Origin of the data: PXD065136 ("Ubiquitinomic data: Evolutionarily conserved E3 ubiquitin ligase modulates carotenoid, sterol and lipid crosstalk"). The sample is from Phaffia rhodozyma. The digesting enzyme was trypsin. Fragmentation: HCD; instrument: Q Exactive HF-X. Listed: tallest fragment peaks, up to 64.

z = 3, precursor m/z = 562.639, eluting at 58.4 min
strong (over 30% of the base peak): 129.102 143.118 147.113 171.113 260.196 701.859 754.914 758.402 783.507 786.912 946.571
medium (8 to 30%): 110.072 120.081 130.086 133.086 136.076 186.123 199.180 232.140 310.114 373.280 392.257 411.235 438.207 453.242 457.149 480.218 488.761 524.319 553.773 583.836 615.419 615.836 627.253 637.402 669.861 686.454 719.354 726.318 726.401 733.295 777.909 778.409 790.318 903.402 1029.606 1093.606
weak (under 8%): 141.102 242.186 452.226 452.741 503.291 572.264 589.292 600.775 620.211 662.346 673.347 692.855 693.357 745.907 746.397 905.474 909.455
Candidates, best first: {"LGLGDHM[Oxidation]YPAK[GG]ILK": "firm"}
Explained intensity: 76%
Bond coverage: 13 of 13
Measured neutral mass: 1684.895 Da
Residues whose order the peaks leave open: none
Fragment matches: 110.07 [Imm-H], 129.10 [y1-H2O+], 130.09 [y1-NH3+], 136.08 [Imm-Y], 143.12 [a2+], 147.11 [y1+], 171.11 [b2+], 242.19 [y2-H2O+], 260.20 [y2+], 310.11 [int GDH], 373.28 [y3+], 392.26 [y6++], 411.24 [int PAK[GG]], 457.15 [int GDHM[Oxidation]], 524.32 [int PAK[GG]I], 583.84 [y9-CH4SO++], 615.42 [y4+], 615.84 [y9++], 637.40 [int PAK[GG]IL], 669.86 [y11-CH4SO++], 673.35 [y10++], 686.45 [y5+], 692.86 [y11-H2O++], 693.36 [y11-H2O++ 13C], 701.86 [y11++], 726.40 [y12-CH4SO++], 754.91 [y13-CH4SO++], 758.40 [y12++], 777.91 [y13-H2O++], 778.41 [y13-H2O++ 13C], 783.51 [y6+], 786.91 [y13++], 903.40 [b8+], 946.57 [y7+], 1029.61 [y8-CH4SO+], 1093.61 [y8+]